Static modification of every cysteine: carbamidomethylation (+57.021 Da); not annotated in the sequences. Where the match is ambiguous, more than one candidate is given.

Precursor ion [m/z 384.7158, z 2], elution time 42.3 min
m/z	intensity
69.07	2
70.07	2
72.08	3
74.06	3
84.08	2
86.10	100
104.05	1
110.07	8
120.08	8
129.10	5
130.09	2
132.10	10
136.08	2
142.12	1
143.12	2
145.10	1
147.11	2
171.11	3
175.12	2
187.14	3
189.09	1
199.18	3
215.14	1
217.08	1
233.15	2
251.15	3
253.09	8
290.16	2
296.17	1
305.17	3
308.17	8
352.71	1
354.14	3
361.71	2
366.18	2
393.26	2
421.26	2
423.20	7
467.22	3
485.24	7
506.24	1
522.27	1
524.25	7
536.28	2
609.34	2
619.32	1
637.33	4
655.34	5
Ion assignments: 132.10 = y1 +I; 233.15 = y2 +T; 485.24 = y4 +HD; 655.34 = y6 +GI; 171.11 = b2 +LG; 421.26 = b4 +IH; 536.28 = b5 +D; 637.33 = b6 +T; 215.14 = y2-H2O; 467.22 = y4-H2O; 619.32 = b6-H2O; 143.12 = a2; 393.26 = a4; 609.34 = a6; 189.09 = int(DT-CO); 217.08 = int(DT); 251.15 = int(IH); 253.09 = int(HD); 308.17 = int(GIH); 354.14 = int(HDT); 366.18 = int(IHD); 423.20 = int(GIHD); 74.06 = immonium T; 86.10 = immonium L/I; 110.07 = immonium H
Rank 1: LGIHDTI - 0.99
Monoisotopic mass: 767.4178 Da
Explained intensity: 76%
Cleavages seen: 6 of 6
From protein: NTF2-related export protein (100114665, A0A7M7LJ06)
Organism: Nasonia vitripennis

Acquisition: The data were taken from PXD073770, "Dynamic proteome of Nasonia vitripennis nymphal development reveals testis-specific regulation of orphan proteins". Sample species: Nasonia vitripennis. Proteins were digested with trypsin. Acquisition was done on Q Exactive HF.